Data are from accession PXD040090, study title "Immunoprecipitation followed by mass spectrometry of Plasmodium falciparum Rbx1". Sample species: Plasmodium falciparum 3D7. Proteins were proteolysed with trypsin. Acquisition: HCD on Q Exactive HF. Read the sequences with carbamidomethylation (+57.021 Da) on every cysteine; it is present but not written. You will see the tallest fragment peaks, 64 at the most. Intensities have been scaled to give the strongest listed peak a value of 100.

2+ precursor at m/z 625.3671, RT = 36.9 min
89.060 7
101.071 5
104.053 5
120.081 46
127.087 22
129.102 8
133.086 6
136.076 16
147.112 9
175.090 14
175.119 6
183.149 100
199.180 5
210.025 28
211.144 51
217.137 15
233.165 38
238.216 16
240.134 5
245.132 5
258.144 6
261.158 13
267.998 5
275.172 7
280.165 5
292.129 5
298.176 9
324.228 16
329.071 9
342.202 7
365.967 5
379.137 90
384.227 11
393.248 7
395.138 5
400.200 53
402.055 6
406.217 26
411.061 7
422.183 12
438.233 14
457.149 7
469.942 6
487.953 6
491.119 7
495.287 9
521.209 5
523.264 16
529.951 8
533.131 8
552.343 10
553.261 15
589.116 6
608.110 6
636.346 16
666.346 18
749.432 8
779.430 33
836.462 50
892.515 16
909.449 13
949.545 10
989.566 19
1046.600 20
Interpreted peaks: imm Q = 101.071, imm F = 120.081, y1-H2O = 129.102, imm Y = 136.076, y1 = 147.112, a2 = 233.165, y2-NH3 = 258.144, b2 = 261.158, y2 = 275.172, PLL internal = 324.228, LLD internal = 342.202, y3 = 438.233, y8(2+) = 495.287, PLLLD internal = 552.343, y4 = 553.261, y5 = 666.346, y6 = 779.430, y7 = 892.515, y8 = 989.566
Sequence: IFPLLLDYQK (probable)
PTMs: none; Formula: C62H96N12O15; Calculated mass: 1248.7118 Da; Source protein: Uncharacterized protein (PF3D7_1221900, Q8I5J4); Neutral mass: 1248.720 Da; Order not shown by the fragments: I1-F2